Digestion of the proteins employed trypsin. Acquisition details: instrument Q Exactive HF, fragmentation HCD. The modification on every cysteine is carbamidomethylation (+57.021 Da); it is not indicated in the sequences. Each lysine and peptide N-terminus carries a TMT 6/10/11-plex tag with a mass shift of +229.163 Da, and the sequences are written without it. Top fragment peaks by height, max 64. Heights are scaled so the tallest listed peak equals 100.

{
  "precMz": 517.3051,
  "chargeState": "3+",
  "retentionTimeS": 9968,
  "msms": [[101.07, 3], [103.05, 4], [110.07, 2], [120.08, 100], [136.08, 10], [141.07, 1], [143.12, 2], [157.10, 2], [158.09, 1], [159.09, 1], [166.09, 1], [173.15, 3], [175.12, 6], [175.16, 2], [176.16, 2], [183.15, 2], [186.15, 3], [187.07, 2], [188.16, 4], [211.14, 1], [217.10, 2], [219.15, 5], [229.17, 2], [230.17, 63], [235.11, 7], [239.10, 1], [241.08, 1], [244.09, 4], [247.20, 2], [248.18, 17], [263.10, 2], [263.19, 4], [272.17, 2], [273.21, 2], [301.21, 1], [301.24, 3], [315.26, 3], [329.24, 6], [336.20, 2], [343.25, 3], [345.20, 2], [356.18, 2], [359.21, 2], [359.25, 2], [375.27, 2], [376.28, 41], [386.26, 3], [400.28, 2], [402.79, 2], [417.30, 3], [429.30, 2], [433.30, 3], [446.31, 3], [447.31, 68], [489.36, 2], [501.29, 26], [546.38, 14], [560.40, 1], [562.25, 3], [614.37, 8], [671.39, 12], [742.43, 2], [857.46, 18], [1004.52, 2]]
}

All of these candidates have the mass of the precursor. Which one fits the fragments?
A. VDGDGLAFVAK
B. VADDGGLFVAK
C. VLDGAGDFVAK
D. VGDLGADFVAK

Choose D, VGDLGADFVAK.

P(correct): 99%
Peak labels: imm F = 120.08, internal AD = 187.07, whole tag = 230.17, internal DF-CO = 235.11, internal GAD = 244.09, internal DF = 263.10, a1 = 301.24, b1 = 329.24, y1-NH3 = 359.25, y1 = 376.28, b2 = 386.26, y2-H2O = 429.30, y2 = 447.31, b3 = 501.29, y3 = 546.38, b4 = 614.37, b5 = 671.39, b6 = 742.43, b7 = 857.46, b8 = 1004.52